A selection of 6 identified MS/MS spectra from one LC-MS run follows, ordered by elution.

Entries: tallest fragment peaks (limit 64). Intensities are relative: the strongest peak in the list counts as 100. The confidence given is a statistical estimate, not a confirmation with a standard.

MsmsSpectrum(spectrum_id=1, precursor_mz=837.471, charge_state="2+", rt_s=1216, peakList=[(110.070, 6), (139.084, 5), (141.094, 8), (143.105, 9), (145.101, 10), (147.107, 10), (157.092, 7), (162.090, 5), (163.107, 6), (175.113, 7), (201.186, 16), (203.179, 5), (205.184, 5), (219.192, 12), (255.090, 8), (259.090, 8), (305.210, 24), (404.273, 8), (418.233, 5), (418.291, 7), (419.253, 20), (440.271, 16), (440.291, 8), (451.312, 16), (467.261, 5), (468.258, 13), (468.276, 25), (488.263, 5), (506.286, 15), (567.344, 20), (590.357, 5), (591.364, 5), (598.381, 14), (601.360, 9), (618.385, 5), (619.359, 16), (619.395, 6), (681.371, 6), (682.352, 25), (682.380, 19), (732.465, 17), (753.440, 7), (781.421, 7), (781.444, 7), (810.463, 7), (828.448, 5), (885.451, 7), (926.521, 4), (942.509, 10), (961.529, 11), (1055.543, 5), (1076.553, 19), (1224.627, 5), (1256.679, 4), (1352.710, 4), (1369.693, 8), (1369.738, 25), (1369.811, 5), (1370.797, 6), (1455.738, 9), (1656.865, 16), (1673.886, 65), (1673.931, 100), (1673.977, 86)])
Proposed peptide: [iTRAQ8plex]-NSLIGGDDFK[iTRAQ8plex]
Confidence in the match: almost certain
Competing matches: n/a
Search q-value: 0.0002
Observed mass: 1672.927 Da
Annotated peaks:
m/z 1673.931: precursor
m/z 305.210: cleaved tag
m/z 419.253: b_1
m/z 1076.553: b_8
m/z 732.465: b_4
m/z 619.359: b_3
m/z 451.312: y_1
m/z 506.286: b_2
m/z 598.381: y_2
m/z 961.529: b_7
m/z 601.360: b_3-H2O
m/z 885.451: y_5
m/z 828.448: y_4

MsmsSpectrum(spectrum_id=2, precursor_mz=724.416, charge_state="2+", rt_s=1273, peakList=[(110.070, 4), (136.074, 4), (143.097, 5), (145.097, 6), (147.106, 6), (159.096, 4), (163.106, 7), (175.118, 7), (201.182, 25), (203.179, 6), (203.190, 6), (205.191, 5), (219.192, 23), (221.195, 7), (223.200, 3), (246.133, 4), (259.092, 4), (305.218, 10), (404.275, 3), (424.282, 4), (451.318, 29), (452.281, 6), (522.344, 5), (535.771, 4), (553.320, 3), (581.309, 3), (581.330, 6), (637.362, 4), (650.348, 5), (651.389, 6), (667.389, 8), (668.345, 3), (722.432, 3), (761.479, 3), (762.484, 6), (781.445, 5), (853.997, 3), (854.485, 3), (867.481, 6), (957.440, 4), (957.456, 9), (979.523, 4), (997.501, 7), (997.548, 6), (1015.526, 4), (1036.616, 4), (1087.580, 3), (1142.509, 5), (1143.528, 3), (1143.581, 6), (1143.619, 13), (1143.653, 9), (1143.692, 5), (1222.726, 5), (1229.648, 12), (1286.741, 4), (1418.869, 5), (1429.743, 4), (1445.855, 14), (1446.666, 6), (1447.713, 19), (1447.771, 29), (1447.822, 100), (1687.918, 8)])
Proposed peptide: [iTRAQ8plex]-FESLTDK[iTRAQ8plex]
Confidence in the match: highly likely
Competing matches: n/a
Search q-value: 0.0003
Observed mass: 1446.817 Da
Annotated peaks:
m/z 1447.822: precursor
m/z 451.318: y_1
m/z 667.389: y_3
m/z 997.501: b_6
m/z 452.281: b_1
m/z 581.330: b_2
m/z 650.348: b_3-H2O
m/z 781.445: b_4
m/z 979.523: b_6-H2O
m/z 424.282: a_1
m/z 668.345: b_3
m/z 553.320: a_2

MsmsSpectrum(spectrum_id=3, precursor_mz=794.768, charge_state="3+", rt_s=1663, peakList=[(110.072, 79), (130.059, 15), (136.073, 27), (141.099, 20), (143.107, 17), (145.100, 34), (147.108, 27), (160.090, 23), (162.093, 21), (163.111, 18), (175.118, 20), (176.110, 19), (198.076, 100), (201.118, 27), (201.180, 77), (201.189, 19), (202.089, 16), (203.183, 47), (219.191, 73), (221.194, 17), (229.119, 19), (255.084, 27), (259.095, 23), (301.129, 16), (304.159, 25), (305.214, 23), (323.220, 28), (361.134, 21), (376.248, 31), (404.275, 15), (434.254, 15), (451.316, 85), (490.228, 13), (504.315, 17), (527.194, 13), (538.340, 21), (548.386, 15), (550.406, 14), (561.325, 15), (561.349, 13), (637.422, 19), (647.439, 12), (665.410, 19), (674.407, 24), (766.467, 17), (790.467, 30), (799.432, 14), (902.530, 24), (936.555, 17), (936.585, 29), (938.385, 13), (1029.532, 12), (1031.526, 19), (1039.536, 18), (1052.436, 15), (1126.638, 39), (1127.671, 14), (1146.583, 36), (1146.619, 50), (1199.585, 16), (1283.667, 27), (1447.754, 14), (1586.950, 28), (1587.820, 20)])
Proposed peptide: [iTRAQ8plex]-AQGILDEDHYGLTDVK[iTRAQ8plex]
Confidence in the match: almost certain
Competing matches: n/a
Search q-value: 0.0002
Observed mass: 2381.282 Da
Annotated peaks:
m/z 451.316: y_1
m/z 110.072: imm. H
m/z 1146.583: b_8
m/z 376.248: b_1
m/z 1283.667: b_9
m/z 136.073: imm. Y
m/z 674.407: b_4
m/z 902.530: b_6
m/z 665.410: y_3
m/z 936.555: y_6
m/z 766.467: y_4
m/z 504.315: b_2
m/z 561.325: b_3

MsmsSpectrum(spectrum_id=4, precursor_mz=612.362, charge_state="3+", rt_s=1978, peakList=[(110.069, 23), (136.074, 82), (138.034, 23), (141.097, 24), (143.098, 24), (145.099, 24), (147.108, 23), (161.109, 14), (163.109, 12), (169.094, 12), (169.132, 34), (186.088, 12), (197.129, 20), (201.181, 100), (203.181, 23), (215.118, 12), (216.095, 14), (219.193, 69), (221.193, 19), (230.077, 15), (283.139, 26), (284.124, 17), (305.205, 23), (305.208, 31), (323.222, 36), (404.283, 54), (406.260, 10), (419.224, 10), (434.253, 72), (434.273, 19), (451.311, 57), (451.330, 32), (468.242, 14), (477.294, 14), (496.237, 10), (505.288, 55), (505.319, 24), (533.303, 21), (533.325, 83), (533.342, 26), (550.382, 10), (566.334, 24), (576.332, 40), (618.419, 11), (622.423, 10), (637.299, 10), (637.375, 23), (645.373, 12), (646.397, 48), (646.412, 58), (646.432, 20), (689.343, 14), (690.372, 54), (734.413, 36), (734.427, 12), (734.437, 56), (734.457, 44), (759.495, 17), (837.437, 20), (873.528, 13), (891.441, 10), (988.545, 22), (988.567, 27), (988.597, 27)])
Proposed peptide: [iTRAQ8plex]-VEIINDLPADK[iTRAQ8plex]
Confidence in the match: almost certain
Competing matches: n/a
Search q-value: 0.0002
Observed mass: 1834.064 Da
Annotated peaks:
m/z 533.325: b_2
m/z 646.412: b_3
m/z 451.311: y_1
m/z 734.437: y_4
m/z 404.283: b_1
m/z 988.567: b_6
m/z 637.375: y_3
m/z 759.495: b_4
m/z 284.124: PAD internal
m/z 873.528: b_5
m/z 618.419: a_3

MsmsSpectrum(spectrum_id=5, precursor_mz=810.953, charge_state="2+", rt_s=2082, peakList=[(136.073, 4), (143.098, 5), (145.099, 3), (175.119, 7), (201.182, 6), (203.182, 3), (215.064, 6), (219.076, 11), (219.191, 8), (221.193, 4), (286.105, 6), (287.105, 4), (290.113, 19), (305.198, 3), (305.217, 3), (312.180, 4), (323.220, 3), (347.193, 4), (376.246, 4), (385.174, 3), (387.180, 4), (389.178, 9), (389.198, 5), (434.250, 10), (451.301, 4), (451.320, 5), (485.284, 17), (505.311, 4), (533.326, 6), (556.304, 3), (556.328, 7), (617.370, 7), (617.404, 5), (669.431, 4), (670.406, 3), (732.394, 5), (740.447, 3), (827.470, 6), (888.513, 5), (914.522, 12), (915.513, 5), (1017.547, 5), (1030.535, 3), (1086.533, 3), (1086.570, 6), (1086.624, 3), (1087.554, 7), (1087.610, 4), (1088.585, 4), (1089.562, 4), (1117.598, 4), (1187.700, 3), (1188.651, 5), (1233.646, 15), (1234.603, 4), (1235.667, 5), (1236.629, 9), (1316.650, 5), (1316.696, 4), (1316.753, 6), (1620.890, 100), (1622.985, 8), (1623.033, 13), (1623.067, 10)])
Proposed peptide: [iTRAQ8plex]-EVAEGVDLMVVR
Confidence in the match: highly likely
Competing matches: n/a
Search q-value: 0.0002
Observed mass: 1619.891 Da
Annotated peaks:
m/z 1620.890: precursor
m/z 434.250: b_1
m/z 617.370: y_5
m/z 175.119: y_1
m/z 533.326: b_2
m/z 1017.547: y_9
m/z 888.513: y_8
m/z 732.394: y_6
m/z 1088.585: y_10
m/z 1117.598: b_8

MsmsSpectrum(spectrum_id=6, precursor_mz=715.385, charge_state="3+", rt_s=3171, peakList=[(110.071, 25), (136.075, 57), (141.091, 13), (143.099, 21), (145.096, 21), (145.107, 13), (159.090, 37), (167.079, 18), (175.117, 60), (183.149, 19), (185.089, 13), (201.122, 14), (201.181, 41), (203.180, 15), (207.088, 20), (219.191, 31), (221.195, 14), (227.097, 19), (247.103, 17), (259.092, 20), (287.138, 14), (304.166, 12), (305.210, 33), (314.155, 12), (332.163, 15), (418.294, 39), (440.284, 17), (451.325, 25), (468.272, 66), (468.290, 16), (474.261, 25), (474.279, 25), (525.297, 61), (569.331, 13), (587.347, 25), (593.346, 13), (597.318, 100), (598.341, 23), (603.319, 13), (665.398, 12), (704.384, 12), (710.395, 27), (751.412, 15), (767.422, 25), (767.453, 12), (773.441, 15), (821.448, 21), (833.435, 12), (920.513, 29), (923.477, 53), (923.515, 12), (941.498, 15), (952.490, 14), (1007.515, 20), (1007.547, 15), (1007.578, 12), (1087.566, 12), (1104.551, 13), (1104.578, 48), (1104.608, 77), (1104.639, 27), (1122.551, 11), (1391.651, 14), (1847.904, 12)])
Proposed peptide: [iTRAQ8plex]-YELGSSVPSFWIGIER
Confidence in the match: almost certain
Competing matches: n/a
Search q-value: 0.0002
Observed mass: 2143.133 Da
Annotated peaks:
m/z 597.318: b_2
m/z 468.272: b_1
m/z 175.117: y_1
m/z 136.075: imm. Y
m/z 923.477: b_6-H2O
m/z 1104.578: y_9
m/z 159.090: imm. W
m/z 305.210: cleaved tag
m/z 920.513: y_7
m/z 710.395: b_3
m/z 587.347: y_5
m/z 767.422: b_4
m/z 474.261: y_4
m/z 440.284: a_1
m/z 773.441: y_6
m/z 332.163: PSF internal
m/z 1007.547: y_8
m/z 941.498: b_6
m/z 287.138: y_2-NH3
m/z 569.331: a_2
m/z 304.166: y_2
m/z 1087.566: y_9-NH3

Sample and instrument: Organism of origin: Arachis hypogaea. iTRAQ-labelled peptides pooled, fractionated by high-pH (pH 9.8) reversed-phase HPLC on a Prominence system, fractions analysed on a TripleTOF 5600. Conditions of this sample: run type: fraction series; material: shell; extract: high-pH reversed-phase peptide fraction; itraq channels: mixed treatment conditions. The peptides come from proteins digested with trypsin. Mass spectrometer: TripleTOF 5600.